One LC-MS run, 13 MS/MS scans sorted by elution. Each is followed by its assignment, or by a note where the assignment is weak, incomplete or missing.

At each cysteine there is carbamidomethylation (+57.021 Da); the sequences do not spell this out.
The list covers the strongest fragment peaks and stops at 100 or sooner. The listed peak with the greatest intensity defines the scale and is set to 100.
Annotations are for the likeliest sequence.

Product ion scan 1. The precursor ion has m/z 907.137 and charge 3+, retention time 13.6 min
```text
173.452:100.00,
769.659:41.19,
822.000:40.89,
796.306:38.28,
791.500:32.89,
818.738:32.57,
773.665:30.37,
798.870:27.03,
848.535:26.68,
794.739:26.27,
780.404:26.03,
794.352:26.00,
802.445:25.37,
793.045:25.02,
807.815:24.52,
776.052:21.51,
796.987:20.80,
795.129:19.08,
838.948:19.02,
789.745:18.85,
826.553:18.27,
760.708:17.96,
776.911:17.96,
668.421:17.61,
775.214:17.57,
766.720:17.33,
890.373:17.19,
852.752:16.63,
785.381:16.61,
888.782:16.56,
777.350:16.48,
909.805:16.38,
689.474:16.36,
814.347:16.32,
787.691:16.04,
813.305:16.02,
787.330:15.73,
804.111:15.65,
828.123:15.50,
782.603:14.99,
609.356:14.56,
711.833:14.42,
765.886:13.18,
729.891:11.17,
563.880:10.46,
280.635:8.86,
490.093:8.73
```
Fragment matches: none made
Possible peptides: no reliable match

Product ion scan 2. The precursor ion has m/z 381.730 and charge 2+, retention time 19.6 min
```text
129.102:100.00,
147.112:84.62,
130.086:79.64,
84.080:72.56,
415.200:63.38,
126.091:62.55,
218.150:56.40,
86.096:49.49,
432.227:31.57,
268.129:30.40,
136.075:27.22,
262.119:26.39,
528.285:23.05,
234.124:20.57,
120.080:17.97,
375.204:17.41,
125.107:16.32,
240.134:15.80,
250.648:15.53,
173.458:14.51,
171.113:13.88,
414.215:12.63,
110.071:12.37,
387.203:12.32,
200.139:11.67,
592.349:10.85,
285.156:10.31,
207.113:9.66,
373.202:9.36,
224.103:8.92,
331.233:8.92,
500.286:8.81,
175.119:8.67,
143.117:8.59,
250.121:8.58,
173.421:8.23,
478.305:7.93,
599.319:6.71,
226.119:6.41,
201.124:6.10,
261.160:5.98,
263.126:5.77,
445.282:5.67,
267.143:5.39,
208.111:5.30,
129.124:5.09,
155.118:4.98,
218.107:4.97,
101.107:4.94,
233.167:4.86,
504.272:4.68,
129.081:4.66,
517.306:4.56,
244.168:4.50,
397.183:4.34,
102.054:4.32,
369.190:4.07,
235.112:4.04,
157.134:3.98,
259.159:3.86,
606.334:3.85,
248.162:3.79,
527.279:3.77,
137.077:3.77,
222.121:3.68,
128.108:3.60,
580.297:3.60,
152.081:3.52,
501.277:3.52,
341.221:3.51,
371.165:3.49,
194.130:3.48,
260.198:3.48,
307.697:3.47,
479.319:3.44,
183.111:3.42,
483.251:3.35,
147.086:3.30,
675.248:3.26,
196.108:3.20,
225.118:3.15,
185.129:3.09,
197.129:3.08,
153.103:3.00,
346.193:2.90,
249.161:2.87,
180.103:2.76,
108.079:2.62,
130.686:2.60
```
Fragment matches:
- y1 +K, 147.112
- y2 +A, 218.150
- y3 +L, 331.233
- y4 +N, 445.282
- y5 +F, 592.349
- b2 +AV, 171.113
- b4 +FN, 432.227
- y1-18, 129.102
- y1-17, 130.086
- y2-18, 200.139
- y2-17, 201.124
- b2-18, 153.103
- b4-18, 414.215
- b4-17, 415.200
- b5-17, 528.285
- b6-17, 599.319
- a2, 143.117
- internal FNL, 375.204
- imm K-17, 84.080
- imm L/I, 86.096
- imm K, 101.107
- imm F, 120.080
Possible peptides:
  AVFNLAK, 75%

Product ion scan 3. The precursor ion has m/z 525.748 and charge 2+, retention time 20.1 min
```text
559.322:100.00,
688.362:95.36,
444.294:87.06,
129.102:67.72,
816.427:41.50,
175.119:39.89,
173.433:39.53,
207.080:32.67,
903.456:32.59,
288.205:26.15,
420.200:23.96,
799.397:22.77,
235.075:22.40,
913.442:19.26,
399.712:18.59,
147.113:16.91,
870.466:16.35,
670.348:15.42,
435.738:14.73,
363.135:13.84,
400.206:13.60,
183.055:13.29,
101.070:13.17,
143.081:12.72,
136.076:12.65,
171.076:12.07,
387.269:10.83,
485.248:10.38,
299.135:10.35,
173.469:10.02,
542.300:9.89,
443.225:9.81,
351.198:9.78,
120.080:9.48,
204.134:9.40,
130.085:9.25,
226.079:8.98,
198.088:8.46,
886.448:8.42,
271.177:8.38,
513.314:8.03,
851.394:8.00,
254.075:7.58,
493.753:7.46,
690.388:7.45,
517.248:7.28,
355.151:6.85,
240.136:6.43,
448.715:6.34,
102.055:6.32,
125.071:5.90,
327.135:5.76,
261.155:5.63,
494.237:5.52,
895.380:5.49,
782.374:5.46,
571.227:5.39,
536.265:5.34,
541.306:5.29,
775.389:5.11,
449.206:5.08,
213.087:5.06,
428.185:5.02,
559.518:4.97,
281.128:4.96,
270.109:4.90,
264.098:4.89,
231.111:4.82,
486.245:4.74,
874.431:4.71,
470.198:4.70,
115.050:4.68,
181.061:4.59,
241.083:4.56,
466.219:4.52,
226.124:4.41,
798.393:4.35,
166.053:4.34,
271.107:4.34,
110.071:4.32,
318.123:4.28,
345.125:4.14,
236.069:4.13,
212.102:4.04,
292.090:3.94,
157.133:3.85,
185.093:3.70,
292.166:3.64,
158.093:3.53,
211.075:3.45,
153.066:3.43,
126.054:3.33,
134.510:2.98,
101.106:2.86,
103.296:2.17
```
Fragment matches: none made
Possible peptides: unassigned

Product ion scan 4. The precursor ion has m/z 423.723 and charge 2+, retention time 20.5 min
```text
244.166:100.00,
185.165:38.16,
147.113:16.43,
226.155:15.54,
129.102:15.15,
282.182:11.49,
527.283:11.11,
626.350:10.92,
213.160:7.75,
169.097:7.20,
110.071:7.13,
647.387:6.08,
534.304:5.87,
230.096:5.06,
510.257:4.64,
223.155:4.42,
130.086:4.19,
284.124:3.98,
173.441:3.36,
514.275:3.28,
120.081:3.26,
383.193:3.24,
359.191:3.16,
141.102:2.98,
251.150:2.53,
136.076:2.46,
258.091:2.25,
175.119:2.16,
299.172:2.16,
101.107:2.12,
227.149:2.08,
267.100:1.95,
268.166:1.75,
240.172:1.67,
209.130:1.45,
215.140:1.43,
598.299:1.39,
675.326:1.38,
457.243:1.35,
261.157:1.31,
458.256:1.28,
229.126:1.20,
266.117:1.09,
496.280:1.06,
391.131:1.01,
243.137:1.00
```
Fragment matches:
- y1 +K, 147.113
- y2 +P, 244.166
- y3 +D, 359.191
- y1-18, 129.102
- y1-17, 130.086
- y2-18, 226.155
- imm K, 101.107
Possible peptides:
  DIKMDPK, 30%

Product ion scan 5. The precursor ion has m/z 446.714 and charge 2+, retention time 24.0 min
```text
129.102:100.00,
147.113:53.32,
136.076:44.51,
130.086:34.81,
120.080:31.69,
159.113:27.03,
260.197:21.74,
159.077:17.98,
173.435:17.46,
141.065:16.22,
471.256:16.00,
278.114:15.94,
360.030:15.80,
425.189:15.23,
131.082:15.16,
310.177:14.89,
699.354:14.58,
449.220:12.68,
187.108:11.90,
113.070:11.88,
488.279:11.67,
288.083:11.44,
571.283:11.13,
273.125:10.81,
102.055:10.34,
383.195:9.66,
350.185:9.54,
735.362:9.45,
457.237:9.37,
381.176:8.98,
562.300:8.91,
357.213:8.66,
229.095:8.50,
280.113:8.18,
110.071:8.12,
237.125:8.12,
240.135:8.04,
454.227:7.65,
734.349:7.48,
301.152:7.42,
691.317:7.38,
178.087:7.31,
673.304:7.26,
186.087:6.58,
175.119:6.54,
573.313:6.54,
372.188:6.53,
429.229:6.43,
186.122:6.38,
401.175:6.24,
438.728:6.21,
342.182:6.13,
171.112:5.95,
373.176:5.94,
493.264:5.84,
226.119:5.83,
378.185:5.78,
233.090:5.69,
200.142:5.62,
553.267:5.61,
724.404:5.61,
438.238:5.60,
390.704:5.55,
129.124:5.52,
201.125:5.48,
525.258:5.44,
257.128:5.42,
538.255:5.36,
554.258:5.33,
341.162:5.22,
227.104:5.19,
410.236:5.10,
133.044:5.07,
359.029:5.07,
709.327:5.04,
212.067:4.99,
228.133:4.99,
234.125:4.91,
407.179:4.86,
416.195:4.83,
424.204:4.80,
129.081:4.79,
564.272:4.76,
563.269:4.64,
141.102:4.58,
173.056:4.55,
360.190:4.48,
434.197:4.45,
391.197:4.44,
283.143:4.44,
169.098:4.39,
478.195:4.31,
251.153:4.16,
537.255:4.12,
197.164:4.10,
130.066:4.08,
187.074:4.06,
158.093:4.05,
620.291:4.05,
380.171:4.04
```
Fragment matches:
- y1 +K, 147.113
- y2 +Y, 310.177
- y3 +F, 457.237
- y4 +N, 571.283
- y5 +Y, 734.349
- b2 +GT, 159.077
- y1-18, 129.102
- y1-17, 130.086
- y4-17, 554.258
- b2-18, 141.065
- a2, 131.082
- imm F, 120.080
- imm Y, 136.076
Possible peptides:
  GTYNFYK, 80%

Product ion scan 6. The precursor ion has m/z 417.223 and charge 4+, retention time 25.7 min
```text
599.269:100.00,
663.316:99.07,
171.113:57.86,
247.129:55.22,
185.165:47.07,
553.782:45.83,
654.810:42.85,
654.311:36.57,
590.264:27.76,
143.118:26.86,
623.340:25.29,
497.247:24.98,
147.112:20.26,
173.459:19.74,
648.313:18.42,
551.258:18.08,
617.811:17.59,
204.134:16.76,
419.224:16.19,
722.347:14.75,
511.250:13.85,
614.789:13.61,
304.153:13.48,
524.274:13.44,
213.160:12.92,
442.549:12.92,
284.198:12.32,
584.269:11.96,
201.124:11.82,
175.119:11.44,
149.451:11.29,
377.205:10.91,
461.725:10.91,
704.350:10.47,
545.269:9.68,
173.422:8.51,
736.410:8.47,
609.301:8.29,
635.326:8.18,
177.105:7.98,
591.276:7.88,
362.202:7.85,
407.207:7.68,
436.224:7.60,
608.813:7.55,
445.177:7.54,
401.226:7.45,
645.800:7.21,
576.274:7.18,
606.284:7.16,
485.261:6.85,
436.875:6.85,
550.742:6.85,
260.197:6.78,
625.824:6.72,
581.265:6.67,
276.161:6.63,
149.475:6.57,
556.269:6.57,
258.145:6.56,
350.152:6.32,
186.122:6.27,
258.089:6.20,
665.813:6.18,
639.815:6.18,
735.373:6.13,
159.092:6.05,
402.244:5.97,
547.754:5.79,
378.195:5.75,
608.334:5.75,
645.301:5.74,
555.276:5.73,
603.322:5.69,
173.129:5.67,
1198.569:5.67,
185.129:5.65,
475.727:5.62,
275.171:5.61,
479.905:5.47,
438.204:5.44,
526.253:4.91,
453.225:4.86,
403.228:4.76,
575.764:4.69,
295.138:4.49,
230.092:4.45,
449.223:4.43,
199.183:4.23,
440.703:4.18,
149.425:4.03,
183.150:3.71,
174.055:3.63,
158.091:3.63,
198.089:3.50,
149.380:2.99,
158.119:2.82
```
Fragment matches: none made
Possible peptides: none found

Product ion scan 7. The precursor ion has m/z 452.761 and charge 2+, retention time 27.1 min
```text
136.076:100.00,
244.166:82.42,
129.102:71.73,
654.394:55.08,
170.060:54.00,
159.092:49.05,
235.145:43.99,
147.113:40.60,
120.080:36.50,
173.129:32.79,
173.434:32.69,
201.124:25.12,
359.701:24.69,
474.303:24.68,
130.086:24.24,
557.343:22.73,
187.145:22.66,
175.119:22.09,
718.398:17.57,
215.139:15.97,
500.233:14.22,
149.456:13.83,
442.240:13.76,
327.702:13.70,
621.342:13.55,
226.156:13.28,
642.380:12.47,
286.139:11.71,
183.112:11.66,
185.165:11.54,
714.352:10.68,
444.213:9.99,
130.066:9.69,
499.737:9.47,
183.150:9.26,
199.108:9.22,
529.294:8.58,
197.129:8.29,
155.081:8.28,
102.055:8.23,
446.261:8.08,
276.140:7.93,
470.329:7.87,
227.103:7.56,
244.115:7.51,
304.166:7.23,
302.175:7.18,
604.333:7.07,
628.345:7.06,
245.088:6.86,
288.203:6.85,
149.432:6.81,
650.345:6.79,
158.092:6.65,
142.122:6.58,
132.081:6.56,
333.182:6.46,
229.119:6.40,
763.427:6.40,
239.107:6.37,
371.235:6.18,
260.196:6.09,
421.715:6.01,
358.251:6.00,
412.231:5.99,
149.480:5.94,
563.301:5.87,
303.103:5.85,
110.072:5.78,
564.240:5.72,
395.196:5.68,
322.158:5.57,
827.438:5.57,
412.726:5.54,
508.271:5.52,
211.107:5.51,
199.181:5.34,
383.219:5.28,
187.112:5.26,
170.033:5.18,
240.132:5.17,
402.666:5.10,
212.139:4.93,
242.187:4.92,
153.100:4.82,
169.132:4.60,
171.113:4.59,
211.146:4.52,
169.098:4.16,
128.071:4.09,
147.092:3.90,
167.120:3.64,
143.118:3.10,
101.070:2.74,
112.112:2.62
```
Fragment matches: none made
Possible peptides: no confident match

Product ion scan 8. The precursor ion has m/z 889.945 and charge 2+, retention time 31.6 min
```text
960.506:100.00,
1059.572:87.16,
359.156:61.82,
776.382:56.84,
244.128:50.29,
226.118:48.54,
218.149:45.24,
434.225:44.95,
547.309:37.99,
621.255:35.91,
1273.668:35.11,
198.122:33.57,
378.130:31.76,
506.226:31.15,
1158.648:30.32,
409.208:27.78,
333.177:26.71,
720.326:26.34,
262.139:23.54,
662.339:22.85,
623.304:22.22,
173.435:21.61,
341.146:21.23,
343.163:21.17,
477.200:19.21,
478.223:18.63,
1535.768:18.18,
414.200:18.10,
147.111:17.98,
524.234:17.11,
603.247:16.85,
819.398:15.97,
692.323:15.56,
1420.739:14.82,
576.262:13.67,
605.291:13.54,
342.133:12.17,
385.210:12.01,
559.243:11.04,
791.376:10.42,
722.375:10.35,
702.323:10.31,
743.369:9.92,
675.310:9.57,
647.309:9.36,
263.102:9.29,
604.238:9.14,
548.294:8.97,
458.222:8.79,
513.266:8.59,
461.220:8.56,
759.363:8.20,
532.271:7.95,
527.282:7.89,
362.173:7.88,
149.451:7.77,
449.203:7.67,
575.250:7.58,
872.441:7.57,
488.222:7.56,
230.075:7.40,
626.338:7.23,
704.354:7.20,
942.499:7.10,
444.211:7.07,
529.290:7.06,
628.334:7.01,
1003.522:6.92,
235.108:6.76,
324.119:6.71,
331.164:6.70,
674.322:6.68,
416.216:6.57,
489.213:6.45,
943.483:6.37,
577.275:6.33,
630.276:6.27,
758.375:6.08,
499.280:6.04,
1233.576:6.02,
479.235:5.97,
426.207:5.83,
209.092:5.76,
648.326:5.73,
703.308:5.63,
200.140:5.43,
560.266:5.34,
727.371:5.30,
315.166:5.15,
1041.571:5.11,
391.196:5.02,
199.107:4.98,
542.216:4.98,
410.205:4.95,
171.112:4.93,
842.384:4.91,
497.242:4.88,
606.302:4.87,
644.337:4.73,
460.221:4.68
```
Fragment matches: none made
Possible peptides: no reliable match

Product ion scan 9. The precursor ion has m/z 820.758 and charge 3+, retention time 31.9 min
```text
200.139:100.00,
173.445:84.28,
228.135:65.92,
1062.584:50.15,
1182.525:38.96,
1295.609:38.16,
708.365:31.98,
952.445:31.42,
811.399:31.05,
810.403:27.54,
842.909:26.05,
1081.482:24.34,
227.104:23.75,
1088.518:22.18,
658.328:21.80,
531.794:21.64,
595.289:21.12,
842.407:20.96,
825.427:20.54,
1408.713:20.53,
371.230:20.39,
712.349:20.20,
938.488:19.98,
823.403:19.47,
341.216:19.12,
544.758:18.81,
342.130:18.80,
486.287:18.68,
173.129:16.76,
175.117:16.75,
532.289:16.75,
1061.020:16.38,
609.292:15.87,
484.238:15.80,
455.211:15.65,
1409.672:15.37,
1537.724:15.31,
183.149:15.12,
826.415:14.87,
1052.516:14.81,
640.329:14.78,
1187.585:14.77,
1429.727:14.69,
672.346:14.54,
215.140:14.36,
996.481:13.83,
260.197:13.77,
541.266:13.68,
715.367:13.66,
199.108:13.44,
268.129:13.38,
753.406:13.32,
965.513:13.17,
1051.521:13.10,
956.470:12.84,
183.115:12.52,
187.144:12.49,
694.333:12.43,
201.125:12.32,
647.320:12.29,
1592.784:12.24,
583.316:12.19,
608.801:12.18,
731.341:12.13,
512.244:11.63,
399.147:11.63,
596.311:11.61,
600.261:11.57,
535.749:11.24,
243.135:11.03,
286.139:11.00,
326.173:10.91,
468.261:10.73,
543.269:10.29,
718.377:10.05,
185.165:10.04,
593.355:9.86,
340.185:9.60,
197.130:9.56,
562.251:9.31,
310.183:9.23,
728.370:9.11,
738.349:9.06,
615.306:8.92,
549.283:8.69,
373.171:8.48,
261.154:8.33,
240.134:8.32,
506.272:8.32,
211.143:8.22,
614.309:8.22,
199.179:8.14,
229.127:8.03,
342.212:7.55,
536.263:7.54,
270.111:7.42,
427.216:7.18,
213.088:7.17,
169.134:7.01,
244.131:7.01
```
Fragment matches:
- y1 +R, 175.117
- y4 +EQY, 595.289
- y5 +I, 708.365
- y6 +D, 823.403
- y7 +E, 952.445
- y8 +E, 1081.482
- y9 +T, 1182.525
- y10 +L, 1295.609
- y11 +I, 1408.713
- y12 +E, 1537.724
- b2 +NI, 228.135
- b3 +L, 341.216
- b10(2+), 583.316
- y17-18(2+), 1051.521
- a2, 200.139
- internal KEI, 371.230
- internal DEK, 373.171
- internal PIDE, 455.211
- internal PIDEKE, 712.349
Possible peptides:
  NILPIDEKEILTEEDIEQYR, 99%
Calculated mass: 2459.2431 Da

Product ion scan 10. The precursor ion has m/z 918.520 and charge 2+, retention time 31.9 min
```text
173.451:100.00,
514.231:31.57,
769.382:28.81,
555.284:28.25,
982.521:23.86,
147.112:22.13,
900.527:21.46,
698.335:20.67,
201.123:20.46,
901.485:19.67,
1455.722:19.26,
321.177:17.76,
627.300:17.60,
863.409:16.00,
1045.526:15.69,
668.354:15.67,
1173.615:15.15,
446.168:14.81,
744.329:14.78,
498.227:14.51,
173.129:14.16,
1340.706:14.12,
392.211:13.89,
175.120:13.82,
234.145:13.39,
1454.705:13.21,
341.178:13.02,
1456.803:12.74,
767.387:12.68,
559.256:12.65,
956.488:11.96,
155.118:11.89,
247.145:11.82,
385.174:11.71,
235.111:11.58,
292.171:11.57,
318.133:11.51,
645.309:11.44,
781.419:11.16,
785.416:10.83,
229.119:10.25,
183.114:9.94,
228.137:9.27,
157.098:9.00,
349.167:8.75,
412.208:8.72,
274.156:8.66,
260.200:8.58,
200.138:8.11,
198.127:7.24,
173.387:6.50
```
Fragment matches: none made
Possible peptides: no reliable match

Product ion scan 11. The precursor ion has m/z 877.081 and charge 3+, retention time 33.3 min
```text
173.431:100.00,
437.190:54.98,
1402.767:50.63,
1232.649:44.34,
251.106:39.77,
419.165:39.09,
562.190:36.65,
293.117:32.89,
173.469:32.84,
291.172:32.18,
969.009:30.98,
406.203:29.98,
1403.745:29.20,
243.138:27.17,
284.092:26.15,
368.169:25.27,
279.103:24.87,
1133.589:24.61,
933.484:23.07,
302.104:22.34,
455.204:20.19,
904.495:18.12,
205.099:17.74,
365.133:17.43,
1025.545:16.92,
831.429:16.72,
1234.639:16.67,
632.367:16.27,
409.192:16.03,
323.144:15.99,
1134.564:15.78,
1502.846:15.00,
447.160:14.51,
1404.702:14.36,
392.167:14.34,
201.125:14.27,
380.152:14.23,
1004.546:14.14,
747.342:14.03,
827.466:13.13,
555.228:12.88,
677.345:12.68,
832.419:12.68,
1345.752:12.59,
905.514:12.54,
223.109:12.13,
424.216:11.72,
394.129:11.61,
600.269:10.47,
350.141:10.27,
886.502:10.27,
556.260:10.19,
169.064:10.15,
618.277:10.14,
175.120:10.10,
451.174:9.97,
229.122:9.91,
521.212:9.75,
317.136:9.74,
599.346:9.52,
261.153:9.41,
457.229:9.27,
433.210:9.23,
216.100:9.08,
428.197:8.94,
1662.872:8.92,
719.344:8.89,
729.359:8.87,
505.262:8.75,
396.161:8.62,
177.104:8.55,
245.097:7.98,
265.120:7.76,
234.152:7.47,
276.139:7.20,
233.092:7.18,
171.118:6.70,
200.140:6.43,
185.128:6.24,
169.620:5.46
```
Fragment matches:
- y2 +SK, 234.152
- y3 +G, 291.172
- y4 +D, 406.203
- y6 +LI, 632.367
- y9 +KED, 1004.546
- y10 +E, 1133.589
- y11 +V, 1232.649
- y12 +I, 1345.752
- y13 +G, 1402.767
- y15(2+) +CV, 831.429
- y17(2+) +GF, 933.484
- y18(2+) +A, 969.009
- y19(2+) +I, 1025.545
- b3 +EGD, 302.104
- b2-18, 169.064
- b3-18, 284.092
- b4-18, 447.160
- b5-18, 562.190
- internal AGF, 276.139
- internal CVG, 317.136
- internal GFC, 365.133
- internal DYD, 394.129
Possible peptides:
  EGDYDIAGFCVGIVEKEDLIDGSK, 90%
Calculated mass: 2628.2265 Da

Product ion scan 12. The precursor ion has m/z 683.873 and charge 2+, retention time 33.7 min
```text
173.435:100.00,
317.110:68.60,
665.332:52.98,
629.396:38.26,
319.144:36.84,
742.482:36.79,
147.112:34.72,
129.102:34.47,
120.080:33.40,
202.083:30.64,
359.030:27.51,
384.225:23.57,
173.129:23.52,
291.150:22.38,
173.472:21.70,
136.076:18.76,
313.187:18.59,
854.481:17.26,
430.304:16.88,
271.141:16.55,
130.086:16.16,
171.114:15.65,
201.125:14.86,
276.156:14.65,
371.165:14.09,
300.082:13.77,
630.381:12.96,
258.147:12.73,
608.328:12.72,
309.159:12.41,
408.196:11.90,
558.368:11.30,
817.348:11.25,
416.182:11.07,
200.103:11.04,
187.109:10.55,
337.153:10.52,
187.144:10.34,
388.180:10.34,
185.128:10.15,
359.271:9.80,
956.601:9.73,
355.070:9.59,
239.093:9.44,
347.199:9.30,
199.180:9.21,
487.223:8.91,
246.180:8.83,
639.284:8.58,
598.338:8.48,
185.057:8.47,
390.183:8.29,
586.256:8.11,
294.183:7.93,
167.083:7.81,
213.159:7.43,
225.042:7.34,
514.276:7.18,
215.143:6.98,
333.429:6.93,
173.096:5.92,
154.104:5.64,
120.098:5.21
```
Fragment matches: none made
Possible peptides: none found

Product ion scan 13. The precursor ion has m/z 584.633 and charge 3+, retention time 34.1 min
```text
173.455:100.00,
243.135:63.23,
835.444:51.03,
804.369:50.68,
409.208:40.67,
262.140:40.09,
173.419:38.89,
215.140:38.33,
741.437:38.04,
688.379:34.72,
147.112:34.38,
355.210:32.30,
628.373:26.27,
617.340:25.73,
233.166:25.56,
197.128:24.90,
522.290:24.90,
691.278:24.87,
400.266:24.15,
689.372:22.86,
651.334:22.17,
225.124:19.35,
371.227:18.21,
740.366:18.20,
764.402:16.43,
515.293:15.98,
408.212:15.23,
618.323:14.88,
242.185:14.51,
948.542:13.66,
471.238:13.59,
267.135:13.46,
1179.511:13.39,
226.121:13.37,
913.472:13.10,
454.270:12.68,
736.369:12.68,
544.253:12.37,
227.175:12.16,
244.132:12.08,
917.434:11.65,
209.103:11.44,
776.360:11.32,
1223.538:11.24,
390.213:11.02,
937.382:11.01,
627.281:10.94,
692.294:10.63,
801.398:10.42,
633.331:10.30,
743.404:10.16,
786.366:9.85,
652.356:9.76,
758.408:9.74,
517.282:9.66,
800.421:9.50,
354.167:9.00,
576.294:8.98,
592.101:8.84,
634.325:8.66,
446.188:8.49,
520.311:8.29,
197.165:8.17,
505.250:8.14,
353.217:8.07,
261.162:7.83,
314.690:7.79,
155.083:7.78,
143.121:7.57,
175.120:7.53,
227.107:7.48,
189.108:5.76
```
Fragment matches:
- y1 +K, 147.112
- y3 +HA, 355.210
- y4 +V, 454.270
- y5 +Y, 617.340
- y6 +A, 688.379
- y7 +F, 835.444
- y8 +I, 948.542
- b6, 691.278
- b7 +I, 804.369
- b8 +I, 917.434
- b6-64, 627.281
- b7-64, 740.366
- a7, 776.360
- internal AYVH, 471.238
Possible peptides:
  M[Oxidation]PYGPEIIFAYVHAK, 95%
Calculated mass: 1750.8753 Da

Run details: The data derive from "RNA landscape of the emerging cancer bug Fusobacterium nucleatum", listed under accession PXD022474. The sample material stems from Fusobacterium nucleatum subsp. nucleatum ATCC 23726. Proteins alkylated, acetone precipitated and trypsin digested; peptides desalted and analysed by nano LC-MS/MS on an Orbitrap Fusion with PicoView ion source. The protein sample was treated with trypsin for digestion. Tandem mass spectra were obtained on Orbitrap Fusion by means of HCD fragmentation.